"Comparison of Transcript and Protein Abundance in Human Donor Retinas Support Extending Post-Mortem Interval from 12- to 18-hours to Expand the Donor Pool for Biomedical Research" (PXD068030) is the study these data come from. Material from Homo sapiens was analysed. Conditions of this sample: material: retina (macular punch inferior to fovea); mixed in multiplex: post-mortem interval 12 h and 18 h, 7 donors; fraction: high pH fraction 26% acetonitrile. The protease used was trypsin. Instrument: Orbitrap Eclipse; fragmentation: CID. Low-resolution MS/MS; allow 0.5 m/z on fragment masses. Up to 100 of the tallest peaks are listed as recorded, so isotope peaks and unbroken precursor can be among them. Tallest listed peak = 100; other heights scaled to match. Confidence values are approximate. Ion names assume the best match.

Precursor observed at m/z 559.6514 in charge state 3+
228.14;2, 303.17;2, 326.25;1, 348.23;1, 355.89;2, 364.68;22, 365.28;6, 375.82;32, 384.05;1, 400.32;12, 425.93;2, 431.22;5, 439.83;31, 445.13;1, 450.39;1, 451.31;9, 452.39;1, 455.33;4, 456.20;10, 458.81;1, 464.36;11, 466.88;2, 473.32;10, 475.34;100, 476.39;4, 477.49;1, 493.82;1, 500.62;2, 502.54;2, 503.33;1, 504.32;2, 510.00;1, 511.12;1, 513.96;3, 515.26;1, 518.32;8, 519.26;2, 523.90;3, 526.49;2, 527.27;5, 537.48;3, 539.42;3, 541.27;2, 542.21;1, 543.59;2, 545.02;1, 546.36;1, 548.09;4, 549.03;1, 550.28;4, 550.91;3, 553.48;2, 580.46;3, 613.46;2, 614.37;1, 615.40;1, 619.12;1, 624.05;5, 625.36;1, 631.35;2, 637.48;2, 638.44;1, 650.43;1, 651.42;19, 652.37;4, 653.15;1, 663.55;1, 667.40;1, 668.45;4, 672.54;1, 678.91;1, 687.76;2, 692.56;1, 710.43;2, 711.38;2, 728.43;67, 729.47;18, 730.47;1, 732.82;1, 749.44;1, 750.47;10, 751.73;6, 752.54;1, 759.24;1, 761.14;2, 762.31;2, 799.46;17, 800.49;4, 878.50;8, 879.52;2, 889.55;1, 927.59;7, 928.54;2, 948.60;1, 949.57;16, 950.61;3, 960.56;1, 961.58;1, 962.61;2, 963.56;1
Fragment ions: 303.17 -> y2, 431.22 -> y3, 518.32 -> y4, 631.35 -> y5, 728.43 -> y6, 364.68 -> y6++, 799.46 -> y7, 400.32 -> y7++, 927.59 -> y8, 464.36 -> y8++, 513.96 -> y9++, 750.47 -> b5, 375.82 -> b5++, 878.50 -> b6, 439.83 -> b6++, 949.57 -> b7, 475.34 -> b7++, 523.90 -> b8++, 580.46 -> b9++, 624.05 -> b10++, 651.42 -> b4 or y12++, 519.26 -> y4 isotope, 729.47 -> y6 isotope, 800.49 -> y7 isotope, 879.52 -> b6 isotope, 928.54 -> y8 isotope, 950.61 -> b7 isotope
Sequences that fit:
1. (tmtpro)-AAGFVQAPLSQQR - 99%
Calculated monoisotopic mass: 1675.9330 Da
Error: -0.4 ppm
Protein match: Basigin (BSG, P35613)
Protein's organism: Homo sapiens
Measured neutral mass: 1675.932 Da
Peptide ends: one end was not made by the enzyme
Stretches of unproven order: A1-F4, Q12-R13